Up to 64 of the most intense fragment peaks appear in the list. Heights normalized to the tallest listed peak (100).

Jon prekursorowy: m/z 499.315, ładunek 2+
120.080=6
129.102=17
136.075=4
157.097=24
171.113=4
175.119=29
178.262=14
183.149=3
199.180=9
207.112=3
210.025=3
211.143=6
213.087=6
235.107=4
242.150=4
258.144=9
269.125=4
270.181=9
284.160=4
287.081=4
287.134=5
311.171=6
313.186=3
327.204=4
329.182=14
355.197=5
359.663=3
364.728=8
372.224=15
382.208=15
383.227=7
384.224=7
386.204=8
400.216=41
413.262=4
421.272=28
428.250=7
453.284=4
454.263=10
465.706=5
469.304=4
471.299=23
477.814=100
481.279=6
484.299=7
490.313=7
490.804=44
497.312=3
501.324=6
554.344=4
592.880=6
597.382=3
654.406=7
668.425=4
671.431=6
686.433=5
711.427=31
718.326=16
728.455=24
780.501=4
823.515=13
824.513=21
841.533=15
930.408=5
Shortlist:
1. (+43.01)-LLGGLAVRR - 90%
Source protein: Small ribosomal subunit protein uS3 (Rps3, P62908); Observed mass: 996.615 Da; Residues the ladder does not order: A6-R8
Matched peaks: 129.102 -> a_1; 157.097 -> b_1; 171.113 -> LG internal; 175.119 -> y_1; 242.150 -> GLA internal; 270.181 -> b_2; 327.204 -> b_3; 364.728 -> y_7 2+; 384.224 -> b_4; 413.262 -> y_3-NH3; 421.272 -> y_8 2+; 484.299 -> y_4-NH3; 490.313 -> parent-H2O 2+; 490.804 -> parent-NH3 2+; 497.312 -> b_5; 501.324 -> y_4; 597.382 -> y_5-NH3; 654.406 -> y_6-NH3; 671.431 -> y_6; 711.427 -> y_7-NH3; 728.455 -> y_7; 823.515 -> b_8; 824.513 -> y_8-NH3; 841.533 -> y_8

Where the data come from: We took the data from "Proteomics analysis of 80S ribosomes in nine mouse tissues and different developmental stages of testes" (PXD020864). Derived from Mus musculus. Sample conditions: material: kidney; time: adult; extract: 80S ribosome (monosome) proteins. Digestion: trypsin. Instrument: Orbitrap Fusion Lumos (fragmentation by HCD).